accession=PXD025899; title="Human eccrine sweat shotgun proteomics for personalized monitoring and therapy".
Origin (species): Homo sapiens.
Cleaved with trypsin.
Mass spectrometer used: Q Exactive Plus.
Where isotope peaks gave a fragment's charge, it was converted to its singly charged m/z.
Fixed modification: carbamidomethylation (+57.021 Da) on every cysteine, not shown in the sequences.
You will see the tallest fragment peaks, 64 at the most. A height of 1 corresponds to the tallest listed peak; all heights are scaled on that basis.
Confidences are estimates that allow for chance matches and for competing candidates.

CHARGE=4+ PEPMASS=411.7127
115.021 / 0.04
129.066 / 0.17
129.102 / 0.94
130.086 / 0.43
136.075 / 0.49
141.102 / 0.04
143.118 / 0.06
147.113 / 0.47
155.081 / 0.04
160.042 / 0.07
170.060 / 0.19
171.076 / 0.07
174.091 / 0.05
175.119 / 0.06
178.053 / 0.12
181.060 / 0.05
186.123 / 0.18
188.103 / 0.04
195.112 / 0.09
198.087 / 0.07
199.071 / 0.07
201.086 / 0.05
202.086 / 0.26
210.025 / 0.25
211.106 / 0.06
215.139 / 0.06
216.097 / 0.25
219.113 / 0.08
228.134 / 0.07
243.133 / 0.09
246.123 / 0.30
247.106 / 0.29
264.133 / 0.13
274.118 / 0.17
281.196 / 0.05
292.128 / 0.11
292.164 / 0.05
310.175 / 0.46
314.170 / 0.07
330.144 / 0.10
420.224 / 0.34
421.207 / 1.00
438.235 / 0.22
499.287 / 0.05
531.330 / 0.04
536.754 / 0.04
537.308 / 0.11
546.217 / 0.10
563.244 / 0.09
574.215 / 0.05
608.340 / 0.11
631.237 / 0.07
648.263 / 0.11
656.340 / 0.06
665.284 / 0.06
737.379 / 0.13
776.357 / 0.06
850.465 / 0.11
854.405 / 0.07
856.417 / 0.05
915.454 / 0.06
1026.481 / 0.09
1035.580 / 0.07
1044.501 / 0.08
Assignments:
129.102,y1-H2O
130.086,y1-NH3
136.075,immonium Y
147.113,y1
186.123,internal GK
188.103,a2
198.087,b2-H2O
199.071,b2-NH3
201.086,internal EA
211.106,y3-NH3^2+
215.139,internal LE-CO
216.097,b2
228.134,internal VQ
243.133,internal LE
264.133,internal QY-CO
292.128,internal QY
292.164,y2-H2O
310.175,y2
314.170,internal LEA
420.224,y3-H2O
421.207,y3-NH3
438.235,y3
537.308,y4
608.340,y5
648.263,b6-H2O
737.379,y6
776.357,b7-H2O
850.465,y7
1035.580,y9
Matches:
- TNETYGKLEAVQYK [99%]
Calculated monoisotopic mass: 1642.8203 Da | Explained intensity: 65% | Bonds covered: 9 of 13 | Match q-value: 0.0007 | Measured neutral mass: 1642.822 Da | Residues whose order the peaks leave open: T1-N2, E3-Y5, G6-K7